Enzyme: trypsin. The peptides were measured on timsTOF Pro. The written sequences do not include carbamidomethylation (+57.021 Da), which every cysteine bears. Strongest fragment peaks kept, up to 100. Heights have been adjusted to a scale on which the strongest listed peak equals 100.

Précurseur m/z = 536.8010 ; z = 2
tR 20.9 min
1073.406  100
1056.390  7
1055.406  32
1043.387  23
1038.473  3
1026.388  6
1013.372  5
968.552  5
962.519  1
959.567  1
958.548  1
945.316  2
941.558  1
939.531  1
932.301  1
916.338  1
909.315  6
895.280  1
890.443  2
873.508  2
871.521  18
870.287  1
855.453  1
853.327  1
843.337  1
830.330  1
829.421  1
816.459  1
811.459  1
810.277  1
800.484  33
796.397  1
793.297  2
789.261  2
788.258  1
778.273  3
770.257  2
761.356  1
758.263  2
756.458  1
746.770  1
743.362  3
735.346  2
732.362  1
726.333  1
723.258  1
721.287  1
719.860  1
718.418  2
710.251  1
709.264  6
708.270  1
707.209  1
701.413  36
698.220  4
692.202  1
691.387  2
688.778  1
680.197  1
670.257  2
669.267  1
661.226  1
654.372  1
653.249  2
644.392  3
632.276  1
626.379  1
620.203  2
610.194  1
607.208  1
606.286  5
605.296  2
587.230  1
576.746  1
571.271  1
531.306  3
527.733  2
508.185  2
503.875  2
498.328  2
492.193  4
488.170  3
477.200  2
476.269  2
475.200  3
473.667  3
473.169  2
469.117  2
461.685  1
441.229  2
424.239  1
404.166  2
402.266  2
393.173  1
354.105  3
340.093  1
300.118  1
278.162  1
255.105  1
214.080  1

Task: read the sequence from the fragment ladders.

From precursor m/z 536.8010 and charge 2+, the neutral mass comes to 1071.587 Da.

For the y series, read from the C-terminus and start from water plus a proton (19.018):
y? 402.266: +383.248 = a stretch of undetermined residues
y? 531.306: +129.040 = E
y? 644.392: +113.086 = L/I
y? 701.413: +57.021 = G
y? 800.484: +99.071 = V
y? 871.521: +71.037 = A
y? 958.548: +87.027 = S
Step from the last y ion to MH+: 114.05 = N

Putting the steps together: NSAVGLE[383.248 Da]. This is not a full sequence. Leu and Ile weigh the same, so both are written L.

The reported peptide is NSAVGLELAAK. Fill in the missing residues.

383.248 = LAAK (calculated 383.253)
Its calculated mass is 1071.592 Da, and the precursor gives 1071.587.

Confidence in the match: confident
Annotation:
mz,ion
701.413,y7
800.484,y8
871.521,y9
644.392,y6
531.306,y5
402.266,y4
626.379,y6-H2O
255.105,b3-H2O
958.548,y10
855.453,b9